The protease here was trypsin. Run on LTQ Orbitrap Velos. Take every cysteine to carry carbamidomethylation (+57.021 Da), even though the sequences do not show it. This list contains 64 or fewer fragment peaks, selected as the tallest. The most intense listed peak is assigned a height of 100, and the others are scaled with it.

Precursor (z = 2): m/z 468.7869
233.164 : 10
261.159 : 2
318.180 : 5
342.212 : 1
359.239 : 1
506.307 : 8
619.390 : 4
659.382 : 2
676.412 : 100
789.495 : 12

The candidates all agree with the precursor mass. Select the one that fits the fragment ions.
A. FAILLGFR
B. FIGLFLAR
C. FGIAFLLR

Candidate B, FIGLFLAR. Matched b and y ions per candidate: 1 for A, 7 for B and 3 for C.

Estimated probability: 99%
Explained peaks: 233.164 a(2); 261.159 b(2); 318.180 b(3); 342.212 y(3)-NH3; 359.239 y(3); 506.307 y(4); 619.390 y(5); 659.382 y(6)-NH3; 676.412 y(6); 789.495 y(7)